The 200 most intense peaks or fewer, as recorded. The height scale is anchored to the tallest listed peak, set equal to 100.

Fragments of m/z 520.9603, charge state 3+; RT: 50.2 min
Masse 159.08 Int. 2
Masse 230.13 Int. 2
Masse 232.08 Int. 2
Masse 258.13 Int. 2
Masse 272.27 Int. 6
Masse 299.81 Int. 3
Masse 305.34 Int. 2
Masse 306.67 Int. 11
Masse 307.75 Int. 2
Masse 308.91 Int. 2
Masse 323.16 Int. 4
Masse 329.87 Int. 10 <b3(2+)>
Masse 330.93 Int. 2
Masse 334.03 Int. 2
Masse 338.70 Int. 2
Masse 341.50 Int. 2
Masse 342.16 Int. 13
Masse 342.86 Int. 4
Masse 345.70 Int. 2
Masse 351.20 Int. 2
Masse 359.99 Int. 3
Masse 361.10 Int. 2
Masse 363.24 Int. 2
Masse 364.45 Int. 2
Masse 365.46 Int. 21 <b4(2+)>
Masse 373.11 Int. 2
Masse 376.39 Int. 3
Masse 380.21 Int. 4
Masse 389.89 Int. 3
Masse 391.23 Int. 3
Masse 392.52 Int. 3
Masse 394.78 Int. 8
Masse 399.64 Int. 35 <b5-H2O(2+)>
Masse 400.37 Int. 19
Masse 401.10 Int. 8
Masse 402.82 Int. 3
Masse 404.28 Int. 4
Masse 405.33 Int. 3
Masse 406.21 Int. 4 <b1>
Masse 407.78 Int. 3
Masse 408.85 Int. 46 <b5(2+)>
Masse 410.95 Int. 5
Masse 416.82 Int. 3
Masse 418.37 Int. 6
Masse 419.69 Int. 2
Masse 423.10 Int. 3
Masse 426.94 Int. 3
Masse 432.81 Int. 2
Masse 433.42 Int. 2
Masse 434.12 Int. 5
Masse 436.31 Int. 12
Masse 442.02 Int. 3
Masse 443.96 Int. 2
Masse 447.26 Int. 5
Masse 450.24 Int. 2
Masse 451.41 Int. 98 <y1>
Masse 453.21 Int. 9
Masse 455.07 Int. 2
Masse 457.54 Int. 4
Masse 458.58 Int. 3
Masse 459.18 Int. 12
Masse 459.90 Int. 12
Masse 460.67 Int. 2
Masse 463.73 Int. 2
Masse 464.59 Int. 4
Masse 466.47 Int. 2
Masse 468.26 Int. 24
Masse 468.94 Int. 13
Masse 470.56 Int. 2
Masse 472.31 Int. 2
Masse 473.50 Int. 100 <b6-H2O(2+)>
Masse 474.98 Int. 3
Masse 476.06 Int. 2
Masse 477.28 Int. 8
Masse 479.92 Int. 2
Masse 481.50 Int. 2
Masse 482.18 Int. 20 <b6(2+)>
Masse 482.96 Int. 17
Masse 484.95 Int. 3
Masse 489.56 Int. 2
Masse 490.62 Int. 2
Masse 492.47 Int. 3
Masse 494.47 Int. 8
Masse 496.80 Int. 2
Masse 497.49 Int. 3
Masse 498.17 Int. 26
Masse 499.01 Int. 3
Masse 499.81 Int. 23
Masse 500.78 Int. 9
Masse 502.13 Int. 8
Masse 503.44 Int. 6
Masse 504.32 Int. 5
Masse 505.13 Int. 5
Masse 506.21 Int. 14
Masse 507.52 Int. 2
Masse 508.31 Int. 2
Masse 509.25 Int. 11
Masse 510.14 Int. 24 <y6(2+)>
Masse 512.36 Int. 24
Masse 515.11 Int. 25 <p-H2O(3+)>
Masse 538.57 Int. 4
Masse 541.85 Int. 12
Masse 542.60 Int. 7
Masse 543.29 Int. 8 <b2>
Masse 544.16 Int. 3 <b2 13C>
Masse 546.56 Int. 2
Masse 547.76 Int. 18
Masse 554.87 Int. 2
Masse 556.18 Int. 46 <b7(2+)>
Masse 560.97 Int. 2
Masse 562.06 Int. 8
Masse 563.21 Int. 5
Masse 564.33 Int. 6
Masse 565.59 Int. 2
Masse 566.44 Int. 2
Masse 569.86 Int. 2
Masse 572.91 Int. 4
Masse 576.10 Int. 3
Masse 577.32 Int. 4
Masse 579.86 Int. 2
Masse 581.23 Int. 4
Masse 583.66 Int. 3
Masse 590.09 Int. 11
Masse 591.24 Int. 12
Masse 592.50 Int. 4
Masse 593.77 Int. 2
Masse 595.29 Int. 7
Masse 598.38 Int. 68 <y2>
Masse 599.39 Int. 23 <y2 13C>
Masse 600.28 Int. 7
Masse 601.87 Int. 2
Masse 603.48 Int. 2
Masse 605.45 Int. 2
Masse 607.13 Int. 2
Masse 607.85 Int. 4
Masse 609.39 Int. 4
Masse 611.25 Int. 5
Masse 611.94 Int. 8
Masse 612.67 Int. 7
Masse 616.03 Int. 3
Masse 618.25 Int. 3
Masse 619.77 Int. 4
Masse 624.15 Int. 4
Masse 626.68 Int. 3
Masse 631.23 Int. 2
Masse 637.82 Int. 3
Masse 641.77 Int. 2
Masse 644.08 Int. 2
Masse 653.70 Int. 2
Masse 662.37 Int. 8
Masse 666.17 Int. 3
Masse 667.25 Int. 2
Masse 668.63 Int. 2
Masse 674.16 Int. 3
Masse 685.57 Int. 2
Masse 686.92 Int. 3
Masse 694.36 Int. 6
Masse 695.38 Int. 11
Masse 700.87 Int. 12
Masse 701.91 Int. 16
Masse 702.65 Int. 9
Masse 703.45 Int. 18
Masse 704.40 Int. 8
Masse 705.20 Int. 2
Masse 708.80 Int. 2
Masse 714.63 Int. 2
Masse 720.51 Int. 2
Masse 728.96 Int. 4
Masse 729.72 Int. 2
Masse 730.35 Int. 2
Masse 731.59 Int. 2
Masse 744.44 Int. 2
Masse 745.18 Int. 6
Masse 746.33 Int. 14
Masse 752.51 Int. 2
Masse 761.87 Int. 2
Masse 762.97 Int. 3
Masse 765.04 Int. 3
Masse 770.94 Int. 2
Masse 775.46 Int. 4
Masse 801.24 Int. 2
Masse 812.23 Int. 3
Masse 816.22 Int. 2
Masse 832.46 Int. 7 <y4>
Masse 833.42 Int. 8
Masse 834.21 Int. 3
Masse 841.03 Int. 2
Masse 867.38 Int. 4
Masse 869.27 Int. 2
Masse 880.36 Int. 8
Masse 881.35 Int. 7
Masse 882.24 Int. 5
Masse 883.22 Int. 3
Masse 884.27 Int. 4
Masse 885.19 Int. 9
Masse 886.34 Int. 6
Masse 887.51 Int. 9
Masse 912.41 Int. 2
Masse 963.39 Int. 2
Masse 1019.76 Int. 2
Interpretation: (tmtpro)-THS(fo)ASFFK(tmtpro)
Posterior probability: 0.65
Alternative assignments: (tmtpro)-T(fo)HSASFFK(tmtpro) (prob. 0.25)

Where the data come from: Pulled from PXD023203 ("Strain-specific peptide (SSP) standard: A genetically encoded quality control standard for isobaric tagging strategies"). Derived from Mus musculus. Sample conditions: material: liver; mixed channels: liver from 8 mouse strains (129S1/SvImJ, A/J, C57BL/6J, CAST/EiJ, NOD/ShiLtJ, NZO/HlLtJ, PWK/PhJ, WSB/EiJ). The digestion used trypsin. Instrument = Orbitrap Eclipse; fragmentation = CID. The fragment scans are low resolution (about ±0.5 m/z).